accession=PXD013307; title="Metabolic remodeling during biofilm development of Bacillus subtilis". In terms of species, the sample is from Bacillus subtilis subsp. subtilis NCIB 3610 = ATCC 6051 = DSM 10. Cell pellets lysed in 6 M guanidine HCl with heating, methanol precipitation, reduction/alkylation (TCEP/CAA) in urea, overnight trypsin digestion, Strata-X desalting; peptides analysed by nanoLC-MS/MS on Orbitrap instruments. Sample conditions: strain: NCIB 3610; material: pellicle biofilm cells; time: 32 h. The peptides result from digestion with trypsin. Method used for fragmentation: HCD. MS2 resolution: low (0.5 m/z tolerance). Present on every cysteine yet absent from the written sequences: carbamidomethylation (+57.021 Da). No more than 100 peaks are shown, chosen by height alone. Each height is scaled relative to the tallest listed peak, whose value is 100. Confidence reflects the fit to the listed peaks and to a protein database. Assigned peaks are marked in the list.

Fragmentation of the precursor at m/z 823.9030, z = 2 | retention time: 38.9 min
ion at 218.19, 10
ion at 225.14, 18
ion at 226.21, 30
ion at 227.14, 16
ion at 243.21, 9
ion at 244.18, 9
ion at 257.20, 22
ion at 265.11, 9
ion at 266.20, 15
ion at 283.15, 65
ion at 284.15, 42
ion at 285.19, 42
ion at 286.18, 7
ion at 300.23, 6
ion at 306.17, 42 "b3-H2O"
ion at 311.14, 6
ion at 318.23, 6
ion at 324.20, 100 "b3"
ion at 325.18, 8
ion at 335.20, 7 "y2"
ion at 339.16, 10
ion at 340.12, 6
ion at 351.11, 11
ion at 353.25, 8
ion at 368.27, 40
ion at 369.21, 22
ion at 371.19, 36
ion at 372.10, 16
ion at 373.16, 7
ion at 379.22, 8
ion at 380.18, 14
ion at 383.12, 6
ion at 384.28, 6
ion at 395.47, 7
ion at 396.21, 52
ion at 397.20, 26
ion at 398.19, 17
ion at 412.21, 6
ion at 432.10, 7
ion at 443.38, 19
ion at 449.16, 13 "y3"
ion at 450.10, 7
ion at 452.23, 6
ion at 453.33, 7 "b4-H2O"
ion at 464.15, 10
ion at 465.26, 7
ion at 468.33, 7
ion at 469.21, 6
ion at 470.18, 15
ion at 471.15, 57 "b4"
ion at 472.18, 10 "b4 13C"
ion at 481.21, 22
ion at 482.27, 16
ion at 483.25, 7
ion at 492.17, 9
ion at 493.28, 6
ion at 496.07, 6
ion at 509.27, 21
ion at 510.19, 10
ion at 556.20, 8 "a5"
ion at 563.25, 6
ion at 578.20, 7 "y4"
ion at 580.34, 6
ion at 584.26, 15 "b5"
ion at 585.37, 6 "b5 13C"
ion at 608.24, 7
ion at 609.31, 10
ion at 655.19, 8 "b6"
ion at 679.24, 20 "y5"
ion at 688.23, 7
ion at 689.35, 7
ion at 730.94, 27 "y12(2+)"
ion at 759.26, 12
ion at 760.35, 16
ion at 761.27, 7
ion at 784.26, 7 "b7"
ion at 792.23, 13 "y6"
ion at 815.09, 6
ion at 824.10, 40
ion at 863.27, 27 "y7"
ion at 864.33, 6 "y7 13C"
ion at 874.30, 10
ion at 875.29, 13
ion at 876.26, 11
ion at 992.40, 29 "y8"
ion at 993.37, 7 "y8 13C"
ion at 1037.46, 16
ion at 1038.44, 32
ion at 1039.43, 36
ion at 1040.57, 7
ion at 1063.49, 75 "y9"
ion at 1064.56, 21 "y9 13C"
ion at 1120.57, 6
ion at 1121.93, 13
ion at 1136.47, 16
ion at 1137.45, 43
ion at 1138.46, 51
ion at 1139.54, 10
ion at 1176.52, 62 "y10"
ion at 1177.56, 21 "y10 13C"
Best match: SVHFIAEALTENCR
Confidence in the match: 0.99
PTMs: only the fixed ones | Calculated monoisotopic mass: 1645.7882 Da | Error: +1.9 ppm | Bond coverage: 11 of 13 | From protein: Cyclo(L-leucyl-L-leucyl) synthase (yvmC, O34351) | Taxon: Bacillus subtilis | Precursor neutral mass: 1645.791 Da | Residues the ladder does not order: S1-V2, C13-R14